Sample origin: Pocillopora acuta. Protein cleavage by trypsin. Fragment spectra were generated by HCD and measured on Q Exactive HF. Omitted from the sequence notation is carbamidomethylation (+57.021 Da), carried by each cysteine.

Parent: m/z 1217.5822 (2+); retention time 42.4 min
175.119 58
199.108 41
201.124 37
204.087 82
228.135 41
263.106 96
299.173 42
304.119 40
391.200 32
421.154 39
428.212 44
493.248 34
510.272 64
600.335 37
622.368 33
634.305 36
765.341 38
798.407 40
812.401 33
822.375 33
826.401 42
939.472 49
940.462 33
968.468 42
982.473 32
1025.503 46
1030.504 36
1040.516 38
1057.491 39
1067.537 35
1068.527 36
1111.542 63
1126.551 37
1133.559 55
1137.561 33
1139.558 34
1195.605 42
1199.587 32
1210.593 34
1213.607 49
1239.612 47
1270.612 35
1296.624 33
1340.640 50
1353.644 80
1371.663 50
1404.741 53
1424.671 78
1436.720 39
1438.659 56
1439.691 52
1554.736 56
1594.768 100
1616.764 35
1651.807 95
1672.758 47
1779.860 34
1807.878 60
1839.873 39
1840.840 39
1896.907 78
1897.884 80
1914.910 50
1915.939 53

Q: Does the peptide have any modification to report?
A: No modifications to list.

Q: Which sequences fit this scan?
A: LGYGFGGMGGLAGYHGVGGVTGTSVY (confidence 99%)

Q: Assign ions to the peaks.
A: 1594.768 is b17+ | 1651.807 is y18+ | 1353.644 is y14+ | 1424.671 is y15+ | 1896.907 is y21+ | 1807.878 is b20+ | 1438.659 is b15+ | 1133.559 is y12+ | 939.472 is y10+ | 826.401 is b18++ | 299.173 is GGLA internal | 228.135 is GGL internal | 1839.873 is y20+ | 765.341 is b8-H2O+ | 634.305 is b7-H2O+ | 1779.860 is a20+ | 822.375 is b9-H2O+ | 1296.624 is y13+ | 391.200 is b4+